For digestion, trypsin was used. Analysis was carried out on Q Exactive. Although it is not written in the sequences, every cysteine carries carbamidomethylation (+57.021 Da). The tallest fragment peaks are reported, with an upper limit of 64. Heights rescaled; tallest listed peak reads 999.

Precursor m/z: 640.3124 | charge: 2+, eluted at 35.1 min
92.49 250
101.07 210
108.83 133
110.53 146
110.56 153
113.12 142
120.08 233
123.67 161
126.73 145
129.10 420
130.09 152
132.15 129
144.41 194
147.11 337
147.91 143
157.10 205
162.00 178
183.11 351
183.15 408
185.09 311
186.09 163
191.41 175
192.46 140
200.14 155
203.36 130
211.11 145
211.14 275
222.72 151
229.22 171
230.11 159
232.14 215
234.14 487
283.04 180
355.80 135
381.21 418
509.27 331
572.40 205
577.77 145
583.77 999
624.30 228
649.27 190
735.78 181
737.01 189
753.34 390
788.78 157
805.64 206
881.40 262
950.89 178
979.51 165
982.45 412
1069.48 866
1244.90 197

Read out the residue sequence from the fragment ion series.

Neutral mass 1278.610 Da (precursor m/z 640.3124, 2+).

From a start of water plus a proton (19.018), the y ions read from the C-terminal end:
y1 147.11: +128.09 = K
y2 234.14: +87.03 = S
y3 381.21: +147.07 = F
y4 509.27: +128.06 = Q
y5 624.30: +115.03 = D
y6 753.34: +129.04 = E
y7 881.40: +128.06 = Q
y8 982.45: +101.05 = T
y9 1069.48: +87.03 = S
Delta (MH+ - last y): 210.14 = a gap that fits L/I + P (order open)

These singly charged ions give only part of the sequence: [210.14]STQEDQFSK.

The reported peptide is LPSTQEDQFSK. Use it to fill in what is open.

- LP: calculated 210.137, observed 210.14
Whole peptide: calculated 1278.609 Da, measured 1278.610.

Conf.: very high
Peak annotations:
y10^2: 583.77
y9: 1069.48
y2: 234.14
y1-H2O: 129.10
y3: 381.21
y8: 982.45
a2: 183.15
y6: 753.34
y1: 147.11
y4: 509.27
int. PS: 185.09
b2: 211.14
y7: 881.40
imm. F: 120.08
y5: 624.30
imm. Q: 101.07
int. PS-CO: 157.10
int. TQ: 230.11
y1-NH3: 130.09